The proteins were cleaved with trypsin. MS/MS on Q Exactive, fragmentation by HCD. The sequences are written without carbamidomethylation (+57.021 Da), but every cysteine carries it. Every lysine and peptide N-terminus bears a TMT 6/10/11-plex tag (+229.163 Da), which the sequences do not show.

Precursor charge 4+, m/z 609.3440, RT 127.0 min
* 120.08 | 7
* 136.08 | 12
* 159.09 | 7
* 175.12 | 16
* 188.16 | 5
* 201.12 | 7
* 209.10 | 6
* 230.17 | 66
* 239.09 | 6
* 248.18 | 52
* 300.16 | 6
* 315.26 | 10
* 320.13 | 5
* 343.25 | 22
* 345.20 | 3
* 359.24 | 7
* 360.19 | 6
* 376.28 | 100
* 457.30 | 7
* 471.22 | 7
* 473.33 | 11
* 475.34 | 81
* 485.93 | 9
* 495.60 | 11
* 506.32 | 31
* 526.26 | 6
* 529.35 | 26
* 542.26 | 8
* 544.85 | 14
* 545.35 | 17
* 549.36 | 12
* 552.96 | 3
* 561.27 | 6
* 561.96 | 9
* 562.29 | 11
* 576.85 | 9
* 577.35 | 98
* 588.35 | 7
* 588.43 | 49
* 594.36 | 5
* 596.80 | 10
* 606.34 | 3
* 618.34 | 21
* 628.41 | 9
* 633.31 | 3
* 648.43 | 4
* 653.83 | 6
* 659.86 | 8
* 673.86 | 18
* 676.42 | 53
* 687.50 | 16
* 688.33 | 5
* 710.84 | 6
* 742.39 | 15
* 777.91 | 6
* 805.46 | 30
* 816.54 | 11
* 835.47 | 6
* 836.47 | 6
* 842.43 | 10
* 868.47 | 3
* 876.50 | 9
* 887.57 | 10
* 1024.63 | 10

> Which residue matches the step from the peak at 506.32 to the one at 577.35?
The gap comes to 71.03. The residue that fits is alanine (A), residue mass 71.04.

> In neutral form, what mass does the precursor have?
That works out to 2433.347 Da: (m/z − 1.00728) × 4.

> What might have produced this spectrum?
IYAVEASTM[Oxidation]AQHAEVLVK [90%]

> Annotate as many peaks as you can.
{"136.08": "immonium Y", "209.10": "internal-HA", "230.17": "whole tag", "300.16": "internal-AVE", "315.26": "a1", "343.25": "b1", "376.28": "y1", "475.34": "y2", "506.32": "b2", "549.36": "a3", "576.85": "y8^2", "577.35": "b3", "588.43": "y3", "648.43": "a4", "676.42": "b4", "687.50": "y4", "805.46": "b5", "816.54": "y5", "876.50": "b6", "887.57": "y6", "1024.63": "y7"}

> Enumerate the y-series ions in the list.
y1, y2, y3, y4, y5, y6, y7 and y8.